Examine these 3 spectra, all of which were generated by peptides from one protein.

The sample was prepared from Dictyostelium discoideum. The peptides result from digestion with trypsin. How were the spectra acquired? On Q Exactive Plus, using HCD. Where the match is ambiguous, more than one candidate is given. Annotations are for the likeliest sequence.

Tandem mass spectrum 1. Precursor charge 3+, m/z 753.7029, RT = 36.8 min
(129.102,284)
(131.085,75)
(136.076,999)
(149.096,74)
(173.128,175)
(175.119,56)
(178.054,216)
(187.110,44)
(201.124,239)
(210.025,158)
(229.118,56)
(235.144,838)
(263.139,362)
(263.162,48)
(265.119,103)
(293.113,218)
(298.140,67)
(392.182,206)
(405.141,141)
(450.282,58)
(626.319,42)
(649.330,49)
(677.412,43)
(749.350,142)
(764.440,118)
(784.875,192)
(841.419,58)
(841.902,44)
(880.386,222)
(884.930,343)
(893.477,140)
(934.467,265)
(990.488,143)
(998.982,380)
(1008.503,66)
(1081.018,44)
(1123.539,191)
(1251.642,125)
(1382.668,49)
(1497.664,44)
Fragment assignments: y3 +FRK at 450.282, y5 +QV at 677.412, y6 +S at 764.440, y7 +E at 893.477, y8 +D at 1008.503, y9 +D at 1123.539, y10 +K at 1251.642, y10(2+) at 626.319, y11 +M at 1382.668, y12(2+) +D at 749.350, y13(2+) +A at 784.875, y14(2+) +L at 841.419, y15(2+) +S at 884.930, y16(2+) +V at 934.467, y17(2+) +E at 998.982, b2 +VY at 263.139, b3 +E at 392.182, y1-18 at 129.102, y8-18 at 990.488, a2 at 235.144, internal SL-28 at 173.128, internal VS at 187.110, internal SL at 201.124, internal EV at 229.118, internal YE-28 at 265.119, internal YE at 293.113, immonium Y at 136.076
Suggested sequence: VYEVSLADMKDDESQVFRK
Est. probability: 0.99
Not ruled out: none in contention

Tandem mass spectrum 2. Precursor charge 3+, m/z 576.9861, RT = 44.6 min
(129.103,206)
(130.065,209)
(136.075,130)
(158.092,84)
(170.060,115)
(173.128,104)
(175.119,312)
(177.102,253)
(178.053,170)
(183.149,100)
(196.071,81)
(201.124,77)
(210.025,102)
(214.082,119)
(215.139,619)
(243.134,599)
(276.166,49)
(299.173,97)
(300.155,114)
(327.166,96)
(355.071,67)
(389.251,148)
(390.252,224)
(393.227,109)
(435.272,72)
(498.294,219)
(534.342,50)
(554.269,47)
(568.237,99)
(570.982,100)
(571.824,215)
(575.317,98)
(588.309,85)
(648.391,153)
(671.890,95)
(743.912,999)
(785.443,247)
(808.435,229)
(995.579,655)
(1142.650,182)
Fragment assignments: y1 +R at 175.119, y3 +FI at 435.272, y4 +V at 534.342, y5 +N at 648.391, y6 +H at 785.443, y6(2+) at 393.227, y8 +PI at 995.579, y8(2+) at 498.294, y9 +F at 1142.650, y9(2+) at 571.824, y11(2+) +SI at 671.890, y13(2+) +GS at 743.912, y14(2+) +E at 808.435, b2 +IE at 243.134, b3 +G at 300.155, y1-17 at 158.092, a2 at 215.139, precursor-18(3+) at 570.982, internal SI-28 at 173.128, internal SI at 201.124
Suggested sequence: IEGSSIFPIHNVFIR
Est. probability: 0.99
Not ruled out: none in contention

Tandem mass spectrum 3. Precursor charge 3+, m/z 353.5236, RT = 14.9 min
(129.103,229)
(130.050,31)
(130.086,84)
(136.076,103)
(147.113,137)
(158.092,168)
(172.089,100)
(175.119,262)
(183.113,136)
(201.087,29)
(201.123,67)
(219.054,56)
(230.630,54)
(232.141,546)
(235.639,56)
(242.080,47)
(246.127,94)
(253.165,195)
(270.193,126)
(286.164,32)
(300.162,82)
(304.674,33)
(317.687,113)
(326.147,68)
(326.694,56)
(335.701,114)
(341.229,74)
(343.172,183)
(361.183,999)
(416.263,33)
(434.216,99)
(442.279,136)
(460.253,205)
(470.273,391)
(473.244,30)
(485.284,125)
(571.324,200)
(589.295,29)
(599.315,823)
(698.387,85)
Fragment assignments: y1 +R at 175.119, y2 +G at 232.141, y3 +E at 361.183, y4 +V at 460.253, y4(2+) at 230.630, y5 +E at 589.295, y8(2+) +RAE at 473.244, b2 +LR at 270.193, b3 +A at 341.229, b4 +E at 470.273, b4(2+) at 235.639, b5 +E at 599.315, b5(2+) at 300.162, b6 +V at 698.387, y1-17 at 158.092, y3-18 at 343.172, y3-18(2+) at 172.089, b2-17 at 253.165, b8-17(2+) at 434.216, a4 at 442.279, a5 at 571.324, internal AE at 201.087
Suggested sequence: LRAEEVEGR
Est. probability: 0.99
Not ruled out: none in contention

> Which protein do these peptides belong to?
Small ribosomal subunit protein eS1 (rps3a, Q54ZW5).

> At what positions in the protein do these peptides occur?
VYEVSLADMKDDESQVFRK (64-82), LRAEEVEGR (85-93), IEGSSIFPIHNVFIR (212-226).

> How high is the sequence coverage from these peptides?
16% of the sequence (43 out of 273 residues).